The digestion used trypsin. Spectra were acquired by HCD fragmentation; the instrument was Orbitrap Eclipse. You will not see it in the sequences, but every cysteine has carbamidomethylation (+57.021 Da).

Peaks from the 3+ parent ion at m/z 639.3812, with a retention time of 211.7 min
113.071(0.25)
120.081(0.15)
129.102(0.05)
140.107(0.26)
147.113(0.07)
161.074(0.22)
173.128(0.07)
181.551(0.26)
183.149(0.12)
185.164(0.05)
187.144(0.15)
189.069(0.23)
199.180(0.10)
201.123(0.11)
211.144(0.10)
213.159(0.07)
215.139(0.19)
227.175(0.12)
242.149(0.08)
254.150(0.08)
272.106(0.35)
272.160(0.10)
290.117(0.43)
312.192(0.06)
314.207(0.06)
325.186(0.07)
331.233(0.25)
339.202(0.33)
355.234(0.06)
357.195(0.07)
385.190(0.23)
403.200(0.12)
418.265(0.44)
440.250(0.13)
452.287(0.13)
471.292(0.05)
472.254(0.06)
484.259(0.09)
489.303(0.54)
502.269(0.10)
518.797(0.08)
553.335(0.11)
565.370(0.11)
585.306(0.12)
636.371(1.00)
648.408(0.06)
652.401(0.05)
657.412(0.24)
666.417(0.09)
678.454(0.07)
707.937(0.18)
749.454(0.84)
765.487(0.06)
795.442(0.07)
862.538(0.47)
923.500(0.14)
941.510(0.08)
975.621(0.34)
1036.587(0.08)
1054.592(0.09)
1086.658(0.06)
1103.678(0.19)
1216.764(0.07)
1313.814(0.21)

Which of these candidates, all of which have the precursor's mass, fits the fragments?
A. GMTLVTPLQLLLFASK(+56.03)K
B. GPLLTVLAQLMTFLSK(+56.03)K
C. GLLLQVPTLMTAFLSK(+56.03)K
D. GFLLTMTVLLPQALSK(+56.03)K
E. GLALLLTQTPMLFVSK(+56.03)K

GMTLVTPLQLLLFASK(+56.03)K (A). Matched fragment ions of the b and y series: 19 for A, 4 for B, 4 for C, 3 for D and 5 for E.

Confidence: probable, 90%
Peak identities: 120.081: Imm-F, 129.102: y1-H2O, 147.113: y1, 161.074: a2, 183.149: PL-CO internal, 185.164: LV-CO internal, 187.144: TL-CO internal, 189.069: b2, 199.180: LL-CO internal, 201.123: y3-NH3^2+, 211.144: PL internal, 213.159: LV internal, 215.139: TL internal, 227.175: LL internal, 242.149: LQ internal, 254.150: SK(+56.03)-H2O internal, 272.106: b3-H2O, 272.160: SK(+56.03) internal, 290.117: b3, 312.192: TPL internal, 314.207: y2-NH3, 331.233: y2, 339.202: PLQ internal, 355.234: LQL internal, 385.190: b4-H2O, 403.200: b4, 418.265: y3, 440.250: TPLQ internal, 452.287: PLQL internal, 471.292: y4-H2O, 484.259: b5-H2O, 489.303: y4, 502.269: b5, 565.370: PLQLL internal, 585.306: b6-H2O, 636.371: y5, 648.408: y11-H2O^2+, 657.412: y11^2+, 678.454: PLQLLL internal, 707.937: y12^2+, 749.454: y6, 795.442: b8-H2O, 862.538: y7, 923.500: b9-H2O, 941.510: b9, 975.621: y8, 1036.587: b10-H2O, 1054.592: b10, 1086.658: y9-NH3, 1103.678: y9, 1216.764: y10, 1313.814: y11